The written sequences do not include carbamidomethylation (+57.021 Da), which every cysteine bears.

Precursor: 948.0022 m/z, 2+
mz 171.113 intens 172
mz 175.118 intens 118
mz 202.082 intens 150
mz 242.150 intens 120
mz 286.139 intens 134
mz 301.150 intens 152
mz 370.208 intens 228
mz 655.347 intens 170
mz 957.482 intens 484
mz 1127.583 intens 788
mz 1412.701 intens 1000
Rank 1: AVAAGIGDIGLANSYYLAR (highly likely)
Chemical formula: C85H135N23O26
Calculated mass: 1893.9949 Da
Precursor mass error: -2.6 ppm
Share of listed intensity explained: 67%
Backbone bonds with an ion: 7 of 18
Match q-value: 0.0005
Precursor neutral mass: 1893.990 Da
Residues the ladder does not order: A1-V2, A4-G5, I6-D8, G10-L11, A12-A18
Ion assignments:
| m/z | ion |
|---|---|
| 1127.58 | y10 |
| 957.48 | y8 |
| 370.21 | b5 |
| 171.11 | b2 |
| 655.35 | b8 |
| 202.08 | internal NS |
| 286.14 | internal IGD |
| 242.15 | b3 |
| 175.12 | y1 |

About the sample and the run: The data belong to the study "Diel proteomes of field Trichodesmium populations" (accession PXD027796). The sample: organism: Trichodesmium; material: colonies of mixed morphology; setting: open ocean surface, subtropical Atlantic; extract: SDS protein extract, tryptic digest. Cleavage enzyme: trypsin. Source instrument: Q Exactive HF.